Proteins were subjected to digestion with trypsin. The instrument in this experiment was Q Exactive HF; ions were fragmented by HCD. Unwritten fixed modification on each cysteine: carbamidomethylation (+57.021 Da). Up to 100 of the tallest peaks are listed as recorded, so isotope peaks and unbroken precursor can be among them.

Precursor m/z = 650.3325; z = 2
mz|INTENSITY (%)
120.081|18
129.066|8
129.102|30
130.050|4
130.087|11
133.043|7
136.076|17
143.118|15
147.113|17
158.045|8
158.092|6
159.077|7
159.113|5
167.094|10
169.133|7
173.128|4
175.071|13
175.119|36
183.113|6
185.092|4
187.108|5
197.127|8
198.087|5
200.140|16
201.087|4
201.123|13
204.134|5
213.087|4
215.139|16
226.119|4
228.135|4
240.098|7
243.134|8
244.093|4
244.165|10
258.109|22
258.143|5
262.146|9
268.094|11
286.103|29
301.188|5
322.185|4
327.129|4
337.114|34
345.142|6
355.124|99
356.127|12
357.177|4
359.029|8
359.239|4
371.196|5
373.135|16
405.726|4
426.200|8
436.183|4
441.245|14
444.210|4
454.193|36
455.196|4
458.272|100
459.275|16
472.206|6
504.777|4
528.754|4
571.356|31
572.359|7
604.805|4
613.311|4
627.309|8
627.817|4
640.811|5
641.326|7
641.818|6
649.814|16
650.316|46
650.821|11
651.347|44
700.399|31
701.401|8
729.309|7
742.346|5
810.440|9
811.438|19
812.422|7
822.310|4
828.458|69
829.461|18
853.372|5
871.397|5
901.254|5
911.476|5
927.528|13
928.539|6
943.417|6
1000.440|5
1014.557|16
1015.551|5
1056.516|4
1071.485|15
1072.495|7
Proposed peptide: [+27.9949]-EQSVQEIPVSR
P(correct): 90%
Mods: formylation on the N-terminus; Mass error: +2.9 ppm; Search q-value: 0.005
Peak identities: 458.272 = y4 | 355.124 = b3-H2O | 828.458 = y7 | 175.119 = y1 | 454.193 = b4-H2O | 571.356 = y5 | 700.399 = y6 | 286.103 = b2 | 258.109 = a2 | 811.438 = y7-NH3 | 829.461 = y7 13C | 200.140 = int VQ-CO | 459.275 = y4 13C | 373.135 = b3 | 1014.557 = y9 | 215.139 = int EI-CO | 441.245 = y4-NH3 | 927.528 = y8 | 356.127 = b3-H2O 13C | 268.094 = b2-H2O | 810.440 = y7-H2O | 197.127 = int PV | 158.045 = b1 | 701.401 = y6 13C | 243.134 = int EI | 641.326 = precursor-H2O++ | 572.359 = y5 13C | 729.309 = b6 | 169.133 = int PV-CO | 472.206 = b4 | 641.818 = precursor-NH3++ | 158.092 = y1-NH3 | 345.142 = a3 | 928.539 = y8 13C | 187.108 = int SV | 159.113 = int SV-CO | 228.135 = int VQ | 357.177 = int VQE | 455.196 = b4-H2O 13C | 405.726 = y7-H2O++ | 130.050 = a1 | 444.210 = a4